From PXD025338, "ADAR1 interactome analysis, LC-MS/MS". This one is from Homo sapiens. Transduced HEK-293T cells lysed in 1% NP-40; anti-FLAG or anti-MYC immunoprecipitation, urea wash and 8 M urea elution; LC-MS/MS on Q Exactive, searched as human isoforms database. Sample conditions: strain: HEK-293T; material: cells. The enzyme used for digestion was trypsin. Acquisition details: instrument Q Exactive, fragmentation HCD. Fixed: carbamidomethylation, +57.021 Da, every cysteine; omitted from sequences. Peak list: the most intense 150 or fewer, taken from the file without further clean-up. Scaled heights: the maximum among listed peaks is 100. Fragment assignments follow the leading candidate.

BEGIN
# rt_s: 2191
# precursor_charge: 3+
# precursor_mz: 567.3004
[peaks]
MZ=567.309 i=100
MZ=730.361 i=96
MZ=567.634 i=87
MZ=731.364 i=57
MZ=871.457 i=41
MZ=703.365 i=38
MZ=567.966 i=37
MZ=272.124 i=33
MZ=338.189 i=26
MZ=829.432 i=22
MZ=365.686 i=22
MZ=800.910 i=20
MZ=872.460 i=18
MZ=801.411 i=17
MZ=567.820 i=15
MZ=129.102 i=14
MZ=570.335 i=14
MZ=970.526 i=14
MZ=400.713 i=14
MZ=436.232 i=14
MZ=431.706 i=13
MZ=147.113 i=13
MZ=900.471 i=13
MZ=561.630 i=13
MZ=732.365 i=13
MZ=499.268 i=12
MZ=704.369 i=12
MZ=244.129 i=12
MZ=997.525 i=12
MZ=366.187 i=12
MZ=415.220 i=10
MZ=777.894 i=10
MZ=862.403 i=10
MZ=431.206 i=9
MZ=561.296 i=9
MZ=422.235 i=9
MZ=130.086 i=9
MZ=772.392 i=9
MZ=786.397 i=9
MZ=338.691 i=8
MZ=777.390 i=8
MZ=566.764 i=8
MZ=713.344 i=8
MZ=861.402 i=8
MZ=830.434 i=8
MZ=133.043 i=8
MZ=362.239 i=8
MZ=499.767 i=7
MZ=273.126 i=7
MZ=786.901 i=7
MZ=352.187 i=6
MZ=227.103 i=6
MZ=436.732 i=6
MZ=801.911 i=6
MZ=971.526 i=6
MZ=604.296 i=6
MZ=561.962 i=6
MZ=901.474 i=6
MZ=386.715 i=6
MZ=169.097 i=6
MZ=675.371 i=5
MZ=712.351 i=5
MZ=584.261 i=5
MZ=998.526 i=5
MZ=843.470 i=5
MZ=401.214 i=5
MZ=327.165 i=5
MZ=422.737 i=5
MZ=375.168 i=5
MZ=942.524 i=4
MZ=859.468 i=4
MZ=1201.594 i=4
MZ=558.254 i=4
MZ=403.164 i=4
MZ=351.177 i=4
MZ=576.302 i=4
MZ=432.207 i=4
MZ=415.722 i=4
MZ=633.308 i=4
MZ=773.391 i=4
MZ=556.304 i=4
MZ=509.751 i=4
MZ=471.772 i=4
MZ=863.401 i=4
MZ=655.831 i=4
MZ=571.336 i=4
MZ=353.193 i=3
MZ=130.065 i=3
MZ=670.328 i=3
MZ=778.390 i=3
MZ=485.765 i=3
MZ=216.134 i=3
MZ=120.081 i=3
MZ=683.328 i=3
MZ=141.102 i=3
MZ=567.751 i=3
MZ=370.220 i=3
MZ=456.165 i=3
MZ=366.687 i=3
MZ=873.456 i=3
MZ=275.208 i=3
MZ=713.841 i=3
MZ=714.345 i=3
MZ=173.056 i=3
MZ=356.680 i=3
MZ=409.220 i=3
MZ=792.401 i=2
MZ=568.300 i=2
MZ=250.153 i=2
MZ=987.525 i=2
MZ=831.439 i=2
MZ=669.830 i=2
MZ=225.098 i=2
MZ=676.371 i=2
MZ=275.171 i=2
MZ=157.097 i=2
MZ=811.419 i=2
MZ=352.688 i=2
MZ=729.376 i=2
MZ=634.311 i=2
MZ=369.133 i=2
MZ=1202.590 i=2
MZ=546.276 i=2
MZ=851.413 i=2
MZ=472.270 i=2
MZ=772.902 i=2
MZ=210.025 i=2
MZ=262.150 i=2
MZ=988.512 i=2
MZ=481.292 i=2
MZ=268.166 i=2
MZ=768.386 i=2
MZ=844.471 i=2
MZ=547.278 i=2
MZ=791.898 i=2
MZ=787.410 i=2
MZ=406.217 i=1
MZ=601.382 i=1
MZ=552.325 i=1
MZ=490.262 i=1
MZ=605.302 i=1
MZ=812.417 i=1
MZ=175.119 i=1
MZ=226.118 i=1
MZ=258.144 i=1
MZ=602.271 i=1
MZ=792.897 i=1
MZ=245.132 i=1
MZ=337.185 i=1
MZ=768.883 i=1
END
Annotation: 147.113 y1, 275.208 y2, 362.239 y3, 250.153 y4++, 570.335 y5, 730.361 y6, 365.686 y6++, 829.432 y7, 415.220 y7++, 900.471 y8, 997.525 y9, 499.268 y9++, 772.392 y13++, 800.910 y14++, 157.097 b2, 370.220 b4, 556.304 b5, 703.365 b6, 352.187 b6++, 400.713 b7++, 871.457 b8, 436.232 b8++, 970.526 b9, 485.765 b9++, 1201.594 b11, 669.830 b12++, 713.344 b13++, 777.390 b14++, 130.086 y1-NH3, 481.292 y4-H2O, 552.325 y5-H2O, 712.351 y6-H2O, 356.680 y6-H2O++, 811.419 y7-H2O, 406.217 y7-H2O++, 490.262 y9-H2O++, 791.898 y14-H2O++, 792.401 y14-NH3++, 768.386 b14-H2O++, 129.102 a2, 675.371 a6, 942.524 a9, 561.296 precursor-H2O+++, 141.102 int(PA-CO), 169.097 int(PA), 216.134 int(SK), 225.098 int(HS), 268.166 int(PAV), 353.193 int(HSK), 369.133 int(CAH), 431.206 int(WFP), 456.165 int(CAHS), 547.278 int(GRWF), 120.081 immonium F, 133.043 immonium C(cam), 352.688 b6++ isotope, 366.187 y6++ isotope, 366.687 y6++ 2nd isotope, 401.214 b7++ isotope, 415.722 y7++ isotope, 432.207 int(WFP) isotope, 436.732 b8++ isotope, 499.767 y9++ isotope, 561.630 precursor-H2O+++ isotope, 561.962 precursor-H2O+++ 2nd isotope, 571.336 y5 isotope, 670.328 b12++ isotope, 676.371 a6 isotope, 704.369 b6 isotope, 713.841 b13++ isotope, 714.345 b13++ 2nd isotope, 731.364 y6 isotope, 732.365 y6 2nd isotope, 768.883 b14-H2O++ isotope, 777.894 b14++ isotope, 778.390 b14++ 2nd isotope, 792.897 y14-NH3++ isotope, 801.411 y14++ isotope, 801.911 y14++ 2nd isotope, 812.417 y7-H2O isotope, 830.434 y7 isotope, 831.439 y7 2nd isotope, 872.460 b8 isotope, 873.456 b8 2nd isotope, 901.474 y8 isotope, 971.526 b9 isotope, 998.526 y9 isotope, 1202.590 b11 isotope
Proposed peptides:
1. VGGRWFPAVCAHSKK 0.99
Elemental formula: C77H118N24O18S; Calculated monoisotopic mass: 1698.8777 Da; Mass error: +1.0 ppm; Explained intensity: 59%; Cleavages seen: 13 of 14; Protein: Double-stranded RNA-specific adenosine deaminase (ADAR, P55265); Position in protein: 764-778; Precursor neutral mass: 1698.879 Da; Order not shown by the fragments: G3-R4